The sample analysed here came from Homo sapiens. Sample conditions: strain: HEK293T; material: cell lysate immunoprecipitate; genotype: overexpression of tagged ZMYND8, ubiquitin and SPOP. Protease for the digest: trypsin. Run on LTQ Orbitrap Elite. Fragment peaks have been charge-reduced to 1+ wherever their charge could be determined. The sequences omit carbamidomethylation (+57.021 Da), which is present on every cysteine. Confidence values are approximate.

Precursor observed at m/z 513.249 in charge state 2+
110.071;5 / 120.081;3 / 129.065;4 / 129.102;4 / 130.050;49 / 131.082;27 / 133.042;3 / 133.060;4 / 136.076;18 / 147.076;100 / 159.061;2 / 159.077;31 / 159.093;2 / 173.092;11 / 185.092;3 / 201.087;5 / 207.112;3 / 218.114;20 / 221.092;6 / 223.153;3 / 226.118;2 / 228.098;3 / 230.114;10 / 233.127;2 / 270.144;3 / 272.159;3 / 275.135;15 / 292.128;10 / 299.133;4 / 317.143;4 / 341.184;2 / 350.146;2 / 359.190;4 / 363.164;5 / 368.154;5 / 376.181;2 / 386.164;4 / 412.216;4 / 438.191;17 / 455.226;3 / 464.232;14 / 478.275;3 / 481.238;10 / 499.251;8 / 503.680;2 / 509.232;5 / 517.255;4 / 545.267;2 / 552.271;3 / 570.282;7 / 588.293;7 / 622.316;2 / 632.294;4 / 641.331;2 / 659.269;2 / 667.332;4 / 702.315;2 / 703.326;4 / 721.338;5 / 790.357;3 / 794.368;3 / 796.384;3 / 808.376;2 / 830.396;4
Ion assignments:
147.08: y1+
275.14: y2+
517.26: y4+
509.23: b4+
622.32: b5+
376.18: b6++
129.07: y1-H2O+
130.05: y1-NH3+
386.16: y3-H2O+
499.25: y4-H2O+
368.15: a3+
481.24: a4+
110.07: Imm-H
Candidate: EHELLEQQ (medium, 80%); else other (very low, 20%)
Observed mass: 1024.483 Da